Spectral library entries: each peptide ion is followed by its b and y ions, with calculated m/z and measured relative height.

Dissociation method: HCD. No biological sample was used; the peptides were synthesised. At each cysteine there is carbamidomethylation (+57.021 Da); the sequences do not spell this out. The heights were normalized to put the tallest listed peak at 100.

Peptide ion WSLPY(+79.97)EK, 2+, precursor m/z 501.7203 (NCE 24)
147.113(1%) = y1
274.119(22%) = b2
308.623(12%) = y4++
365.165(7%) = y5++
387.203(2%) = b3
519.185(4%) = y3
616.238(100%) = y4
729.322(44%) = y5
816.354(36%) = y6
856.328(2%) = b6

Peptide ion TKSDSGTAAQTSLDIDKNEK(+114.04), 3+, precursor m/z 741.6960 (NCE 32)
230.150(41%) = b2
261.156(45%) = y1
317.182(5%) = b3
374.677(8%) = b8++
390.198(12%) = y2
410.196(16%) = b9++
430.727(3%) = y6++
432.209(10%) = b4
474.225(11%) = b10++
488.241(5%) = y7++
504.241(20%) = y3
524.749(12%) = b11++
544.783(6%) = y8++
568.265(4%) = b12++
576.262(7%) = b6
632.336(32%) = y4
638.823(3%) = y10++
677.310(21%) = b7
682.320(10%) = b14++
747.363(74%) = y5
748.347(65%) = b8
819.384(57%) = b9
860.447(47%) = y6
917.445(7%) = b18++
947.443(39%) = b10
975.474(100%) = y7
981.966(8%) = b19++
997.469(8%) = y18++
1048.491(10%) = b11
1088.558(42%) = y8
1135.523(14%) = b12
1175.590(35%) = y9
1276.638(31%) = y10
1363.634(11%) = b14
1404.697(3%) = y11
1475.734(3%) = y12
1476.718(5%) = b15

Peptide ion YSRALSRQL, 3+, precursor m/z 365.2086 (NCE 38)
132.102(19%) = y1
204.106(2%) = b3++
251.103(2%) = b2
260.160(7%) = y2
344.211(4%) = y6++
407.204(24%) = b3
416.262(13%) = y3
417.733(11%) = b7++
422.262(9%) = y7++
465.778(100%) = y8++
478.241(7%) = b4
503.294(91%) = y4
591.325(2%) = b5
616.378(26%) = y5
678.357(4%) = b6
687.415(52%) = y6

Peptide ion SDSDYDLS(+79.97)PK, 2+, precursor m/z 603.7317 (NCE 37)
147.113(72%) = y1
203.066(100%) = b2
244.166(61%) = y2
411.164(25%) = y3
524.248(8%) = y4
639.275(18%) = y5
802.338(22%) = y6
917.365(10%) = y7
1004.397(15%) = y8

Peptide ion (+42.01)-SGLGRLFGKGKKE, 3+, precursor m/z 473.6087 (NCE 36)
148.060(38%) = y1
187.071(3%) = b2
231.140(2%) = y4++
257.143(4%) = b5++
276.155(97%) = y2
295.187(6%) = y5++
300.155(6%) = b3
313.685(1%) = b6++
323.698(11%) = y6++
357.177(2%) = b4
397.232(5%) = y7++
404.250(11%) = y3
415.730(6%) = b8++
453.774(2%) = y8++
461.272(37%) = y4
513.278(23%) = b5
531.825(3%) = y9++
560.335(100%) = y10++
589.367(7%) = y5
616.877(26%) = y11++
626.362(13%) = b6
636.383(14%) = b12++
645.388(96%) = y12++
646.388(36%) = y6
773.430(4%) = b7
793.457(5%) = y7
906.541(3%) = y8
958.547(5%) = b9
1143.663(2%) = b11

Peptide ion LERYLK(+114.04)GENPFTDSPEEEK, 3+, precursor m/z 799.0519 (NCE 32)
147.113(10%) = y1
243.134(5%) = b2
276.155(10%) = y2
399.235(10%) = b3
405.198(9%) = y3
459.264(5%) = b6++
552.296(10%) = b8++
562.298(13%) = b4
589.764(28%) = y10++
609.317(10%) = b9++
631.293(54%) = y5
657.844(10%) = b10++
675.382(50%) = b5
718.325(57%) = y6
731.378(10%) = b11++
833.352(41%) = y7
917.520(23%) = b6
934.400(100%) = y8
974.542(10%) = b7
1081.468(46%) = y9
1103.584(38%) = b8
1178.521(73%) = y10
1217.627(69%) = b9
1292.564(6%) = y11

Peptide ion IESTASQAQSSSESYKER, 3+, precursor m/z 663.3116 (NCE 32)
175.119(11%) = y1
243.134(73%) = b2
304.162(11%) = y2
330.166(8%) = b3
341.680(2%) = y5++
432.257(10%) = y3
449.717(3%) = y7++
493.233(5%) = y8++
536.749(10%) = y9++
595.320(7%) = y4
600.778(7%) = y10++
636.297(24%) = y11++
682.352(19%) = y5
700.326(15%) = y12++
743.842(47%) = y13++
779.361(38%) = y14++
811.394(8%) = y6
829.884(22%) = y15++
873.400(100%) = y16++
898.427(20%) = y7
937.922(28%) = y17++
985.458(27%) = y8
1072.491(57%) = y9
1200.549(33%) = y10
1271.586(37%) = y11
1399.645(7%) = y12
1486.677(5%) = y13
1557.714(2%) = y14

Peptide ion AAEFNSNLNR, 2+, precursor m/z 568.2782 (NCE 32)
143.081(71%) = b2
175.119(15%) = y1
272.124(43%) = b3
289.162(18%) = y2
359.186(3%) = y6++
402.246(17%) = y3
419.193(3%) = b4
432.720(7%) = y7++
516.289(28%) = y4
603.321(72%) = y5
717.364(100%) = y6
847.394(15%) = b8
864.432(85%) = y7
993.475(36%) = y8
1064.512(3%) = y9

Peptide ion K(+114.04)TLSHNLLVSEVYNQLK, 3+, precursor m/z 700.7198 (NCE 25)
147.113(4%) = y1
260.197(4%) = y2
333.184(1%) = y5++
344.193(2%) = b2
382.719(3%) = y6++
388.255(3%) = y3
398.209(24%) = b6++
454.751(73%) = b7++
457.277(2%) = b3
490.756(5%) = y8++
502.298(16%) = y4
511.293(92%) = b8++
540.290(7%) = y9++
560.827(62%) = b9++
604.343(14%) = b10++
665.362(43%) = y5
668.865(31%) = b11++
718.399(24%) = b12++
764.430(35%) = y6
795.411(5%) = b6
799.930(2%) = b13++
856.952(2%) = b14++
878.983(5%) = y15++
893.473(26%) = y7
908.495(16%) = b7
920.981(3%) = b15++
929.507(8%) = y16++
977.523(2%) = b16++
980.505(100%) = y8
1021.579(23%) = b8
1079.573(57%) = y9
1120.647(12%) = b9
1192.657(13%) = y10
1207.679(2%) = b10
1305.741(2%) = y11
1336.722(2%) = b11

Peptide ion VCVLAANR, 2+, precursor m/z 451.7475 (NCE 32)
175.119(15%) = y1
260.106(59%) = b2
289.162(2%) = y2
359.175(12%) = b3
360.199(13%) = y3
402.213(3%) = y7++
431.236(40%) = y4
544.320(87%) = y5
643.389(100%) = y6
803.419(24%) = y7

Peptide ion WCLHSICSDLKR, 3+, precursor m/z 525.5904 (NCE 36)
175.119(77%) = y1
208.653(30%) = y3++
266.166(3%) = y4++
303.214(38%) = y2
309.682(9%) = y5++
347.117(19%) = b2
389.697(12%) = y6++
416.298(83%) = y3
446.239(5%) = y7++
460.201(3%) = b3
489.755(8%) = y8++
531.325(45%) = y4
558.285(56%) = y9++
580.237(14%) = b9++
614.827(5%) = y10++
618.357(92%) = y5
684.292(16%) = b5
694.842(25%) = y11++
778.388(100%) = y6
797.376(8%) = b6
891.472(36%) = y7
978.504(95%) = y8
1115.563(17%) = y9

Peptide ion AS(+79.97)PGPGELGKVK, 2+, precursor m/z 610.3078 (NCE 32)
147.113(32%) = y1
239.043(6%) = b2
246.181(24%) = y2
374.276(3%) = y3
414.253(57%) = y8++
431.298(16%) = y4
442.764(9%) = y9++
491.290(100%) = y10++
544.382(16%) = y5
730.446(14%) = y7
827.499(64%) = y8
884.520(98%) = y9
981.573(12%) = y10

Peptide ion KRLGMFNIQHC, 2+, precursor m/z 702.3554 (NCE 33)
179.048(36%) = y1
285.203(7%) = b2
316.107(100%) = y2
398.287(1%) = b3
424.234(8%) = b7++
444.166(7%) = y3
455.309(1%) = b4
480.776(7%) = b8++
544.805(7%) = b9++
557.250(2%) = y4
560.257(6%) = y9++
586.349(3%) = b5
613.335(33%) = b10++
638.308(2%) = y10++
671.293(2%) = y5
733.418(4%) = b6
818.361(1%) = y6
847.461(17%) = b7
960.545(14%) = b8
1088.603(41%) = b9
1119.507(11%) = y9
1225.662(2%) = b10